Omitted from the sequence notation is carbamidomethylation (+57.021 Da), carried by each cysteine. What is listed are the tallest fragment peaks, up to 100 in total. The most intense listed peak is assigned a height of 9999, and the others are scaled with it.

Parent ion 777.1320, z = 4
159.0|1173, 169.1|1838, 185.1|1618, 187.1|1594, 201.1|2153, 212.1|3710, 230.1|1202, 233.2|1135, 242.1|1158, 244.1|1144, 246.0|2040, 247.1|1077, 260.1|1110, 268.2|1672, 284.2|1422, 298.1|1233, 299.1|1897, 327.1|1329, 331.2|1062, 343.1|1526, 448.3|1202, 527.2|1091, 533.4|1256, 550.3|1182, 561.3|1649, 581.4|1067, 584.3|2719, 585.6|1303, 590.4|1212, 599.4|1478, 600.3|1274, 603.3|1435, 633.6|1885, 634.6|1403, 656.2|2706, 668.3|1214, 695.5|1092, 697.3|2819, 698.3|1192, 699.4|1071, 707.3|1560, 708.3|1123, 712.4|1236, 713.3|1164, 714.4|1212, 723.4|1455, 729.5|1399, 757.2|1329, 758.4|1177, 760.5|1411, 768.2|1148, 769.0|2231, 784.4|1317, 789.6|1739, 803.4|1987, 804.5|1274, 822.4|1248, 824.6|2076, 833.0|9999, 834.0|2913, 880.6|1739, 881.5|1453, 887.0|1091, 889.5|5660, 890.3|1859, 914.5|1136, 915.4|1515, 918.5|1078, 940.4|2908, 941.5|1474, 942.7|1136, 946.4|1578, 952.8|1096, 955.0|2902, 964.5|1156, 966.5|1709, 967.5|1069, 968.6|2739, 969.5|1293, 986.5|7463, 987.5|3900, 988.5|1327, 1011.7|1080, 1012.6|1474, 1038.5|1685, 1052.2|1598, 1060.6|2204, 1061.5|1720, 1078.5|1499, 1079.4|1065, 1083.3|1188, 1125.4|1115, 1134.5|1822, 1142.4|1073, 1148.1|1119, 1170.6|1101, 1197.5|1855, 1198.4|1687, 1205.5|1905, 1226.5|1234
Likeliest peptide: K[Label:13C(6)15N(2)]PGPPVLSSDPNMLSNEEAGHHFEQMLK[Label:13C(6)15N(2)] 99%
Modifications: a heavy SILAC label on K1 and a heavy SILAC label on K28 | Precursor mass error: -1.3 ppm | Matched intensity: 33% | Bond coverage: 14 of 27 | Protein's organism: Homo sapiens | Observed mass: 3104.499 Da
Ions assigned: y14 2+ = 833.0, b10 or b19 2+ = 986.5, y15 2+ = 889.5, y7 = 940.4, y16 2+ = 955.0, b7 = 697.3, b6 = 584.3, y5 = 656.2, y18 2+ = 1060.6, y6 = 803.4, y10 = 1205.5, b12 = 1197.5, y9 = 1134.5, b12 13C = 1198.4, y2 = 268.2, b12 2+ = 599.4, y7 13C = 941.5, b8 = 784.4, y6 13C = 804.5, b7 13C = 698.3, y4 = 527.2

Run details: Organism: Homo sapiens. What were the spectra measured on? Orbitrap Fusion. Fragment m/z values are accurate only to about 0.5.